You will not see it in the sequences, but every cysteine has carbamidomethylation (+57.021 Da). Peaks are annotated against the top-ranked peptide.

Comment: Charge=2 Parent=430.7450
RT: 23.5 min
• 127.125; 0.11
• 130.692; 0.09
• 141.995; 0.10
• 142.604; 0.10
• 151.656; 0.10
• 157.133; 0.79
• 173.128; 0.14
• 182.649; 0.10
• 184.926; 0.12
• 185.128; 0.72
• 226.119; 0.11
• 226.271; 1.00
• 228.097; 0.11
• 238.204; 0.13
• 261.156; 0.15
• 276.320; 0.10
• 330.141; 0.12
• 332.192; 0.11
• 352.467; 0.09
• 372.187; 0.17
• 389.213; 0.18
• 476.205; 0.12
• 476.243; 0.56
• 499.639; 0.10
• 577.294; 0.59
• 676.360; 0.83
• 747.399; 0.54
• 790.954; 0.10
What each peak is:
157.133 a2
185.128 b2
261.156 y2
330.141 int SGAN
332.192 y3
372.187 y4-NH3
389.213 y4
476.243 y5
577.294 y6
676.360 y7
747.399 y8
Peptide candidates: {"IAVTSGANK": "99%"}
Modifications: none
Theoretical neutral mass: 859.4763 Da
Share of listed intensity explained: 64%
Cleavages seen: 7 of 8

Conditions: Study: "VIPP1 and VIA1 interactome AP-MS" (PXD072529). Organisms in this study: Synechocystis sp. PCC 6803 and Chlamydomonas reinhardtii. Recorded for this sample: extract: co-immunoprecipitation eluate, in-gel trypsin digest. Enzymatic digestion was performed using trypsin. Fragmentation mode: HCD.